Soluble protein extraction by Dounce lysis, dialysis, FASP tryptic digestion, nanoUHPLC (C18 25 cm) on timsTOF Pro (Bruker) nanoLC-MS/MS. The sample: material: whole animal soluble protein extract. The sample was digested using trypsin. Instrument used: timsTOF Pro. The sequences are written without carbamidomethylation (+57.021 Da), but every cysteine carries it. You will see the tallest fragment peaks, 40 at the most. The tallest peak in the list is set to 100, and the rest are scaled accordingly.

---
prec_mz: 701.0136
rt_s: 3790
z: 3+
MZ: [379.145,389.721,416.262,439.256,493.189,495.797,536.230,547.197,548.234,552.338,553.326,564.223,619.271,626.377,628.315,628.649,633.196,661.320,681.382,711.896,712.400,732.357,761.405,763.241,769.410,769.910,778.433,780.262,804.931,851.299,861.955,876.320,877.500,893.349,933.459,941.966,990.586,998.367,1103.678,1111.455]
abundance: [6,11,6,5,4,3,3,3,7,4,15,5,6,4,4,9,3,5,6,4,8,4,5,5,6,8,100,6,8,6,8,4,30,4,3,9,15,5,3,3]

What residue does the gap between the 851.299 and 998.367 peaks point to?
The residue matching the gap of 147.068 is phenylalanine (F), residue mass 147.068.

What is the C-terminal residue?
That is arginine (R).

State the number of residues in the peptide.
19 residues in total.

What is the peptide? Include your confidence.
AFCNADGDFLIVPQHGALR
Posterior probability: 99%
Other candidates: none found

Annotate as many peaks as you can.
379.145 [b3]; 389.721 [y7^2+]; 416.262 [y4]; 439.256 [y8^2+]; 493.189 [b4]; 495.797 [y9^2+]; 536.230 [a5]; 547.197 [b5-NH3]; 552.338 [y10^2+]; 553.326 [y5]; 564.223 [b5]; 628.315 [y17^3+]; 628.649 [y17^3+ isotope]; 681.382 [y6]; 711.896 [y13^2+]; 761.405 [y7-NH3]; 769.410 [y14^2+]; 769.910 [y14^2+ isotope]; 778.433 [y7]; 804.931 [y15^2+]; 851.299 [b8]; 861.955 [y16^2+]; 877.500 [y8]; 933.459 [y17-NH3^2+]; 941.966 [y17^2+]; 990.586 [y9]; 998.367 [b9]; 1103.678 [y10]; 1111.455 [b10]